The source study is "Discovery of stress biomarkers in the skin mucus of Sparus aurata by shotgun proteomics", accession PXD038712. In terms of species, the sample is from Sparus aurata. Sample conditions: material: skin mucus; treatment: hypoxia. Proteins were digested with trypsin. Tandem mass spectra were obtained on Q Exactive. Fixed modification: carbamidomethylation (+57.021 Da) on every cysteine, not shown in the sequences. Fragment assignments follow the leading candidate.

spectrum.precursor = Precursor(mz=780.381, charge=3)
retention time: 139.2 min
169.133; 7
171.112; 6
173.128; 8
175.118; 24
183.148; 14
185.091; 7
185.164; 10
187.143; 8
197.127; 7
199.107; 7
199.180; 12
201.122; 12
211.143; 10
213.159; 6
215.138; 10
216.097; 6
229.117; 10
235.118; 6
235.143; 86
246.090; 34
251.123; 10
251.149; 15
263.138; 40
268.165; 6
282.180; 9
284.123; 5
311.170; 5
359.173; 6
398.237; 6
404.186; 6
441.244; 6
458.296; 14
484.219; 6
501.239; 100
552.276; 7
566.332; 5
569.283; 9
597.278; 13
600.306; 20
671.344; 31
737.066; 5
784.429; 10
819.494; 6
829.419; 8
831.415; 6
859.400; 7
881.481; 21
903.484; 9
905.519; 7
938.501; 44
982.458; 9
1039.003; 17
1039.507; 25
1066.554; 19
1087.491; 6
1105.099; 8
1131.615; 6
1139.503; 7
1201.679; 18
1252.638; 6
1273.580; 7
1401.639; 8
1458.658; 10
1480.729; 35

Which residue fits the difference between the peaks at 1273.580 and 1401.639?
The match is glutamine (Q): gap 128.059, residue mass 128.059.

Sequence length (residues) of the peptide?
It has 21 residues.

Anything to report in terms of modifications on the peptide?
Nope.

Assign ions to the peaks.
y1 (175.118), y4 (404.186), y5 (501.239), y5++ (251.123), y6 (600.306), y7 (671.344), y8 (784.429), y9 (881.481), y9++ (441.244), y10 (938.501), y11 (1066.554), y12 (1252.638), y14 (1480.729), y18++ (982.458), y19++ (1039.003), b2 (263.138), b9 (1087.491), b10 (1273.580), b11 (1401.639), b12 (1458.658), a2 (235.143), internal VP-CO (169.133), internal AV (171.112), internal LS-CO (173.128), internal PL-CO (183.148), internal VL-CO (185.164), internal VP (197.127), internal LS (201.122), internal PL (211.143), internal VL (213.159), internal SQ (216.097), internal HP (235.118), internal GPL (268.165), internal PLA (282.180), internal VPGG (311.170), y19++ 13C (1039.507)

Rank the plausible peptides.
YVLSQMHPMWQGPLAVPGGDR (confidence 0.90)
Probable second peptide in the scan: MNLPGEVTFLPLTK (2+), giving b2 (246.090), b3 (359.173), y4 (458.296), y7 (819.494), y11 (1201.679)